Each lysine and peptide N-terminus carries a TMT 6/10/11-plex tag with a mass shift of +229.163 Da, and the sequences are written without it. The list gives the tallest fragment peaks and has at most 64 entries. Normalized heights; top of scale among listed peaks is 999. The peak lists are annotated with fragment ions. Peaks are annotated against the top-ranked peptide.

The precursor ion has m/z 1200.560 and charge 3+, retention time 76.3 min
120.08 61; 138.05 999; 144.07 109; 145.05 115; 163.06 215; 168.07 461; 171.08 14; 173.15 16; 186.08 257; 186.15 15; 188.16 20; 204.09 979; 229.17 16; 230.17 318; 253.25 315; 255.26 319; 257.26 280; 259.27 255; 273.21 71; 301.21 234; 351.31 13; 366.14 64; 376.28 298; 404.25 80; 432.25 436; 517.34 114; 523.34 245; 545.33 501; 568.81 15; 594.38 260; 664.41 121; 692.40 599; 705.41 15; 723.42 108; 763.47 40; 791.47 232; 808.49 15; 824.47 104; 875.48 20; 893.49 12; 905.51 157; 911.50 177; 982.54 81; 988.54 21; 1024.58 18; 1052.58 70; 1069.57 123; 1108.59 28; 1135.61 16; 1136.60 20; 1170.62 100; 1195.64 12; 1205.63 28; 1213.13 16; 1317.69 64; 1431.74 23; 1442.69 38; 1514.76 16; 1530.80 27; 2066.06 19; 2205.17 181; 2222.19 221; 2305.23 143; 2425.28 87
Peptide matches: no reliable match

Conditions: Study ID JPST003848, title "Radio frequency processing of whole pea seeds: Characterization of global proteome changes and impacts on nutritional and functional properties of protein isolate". Sample origin: Lathyrus oleraceus subsp. oleraceus. Sample details: material: seed protein isolate. The digesting enzyme was trypsin. The mass spectrometer used for acquisition was Q Exactive.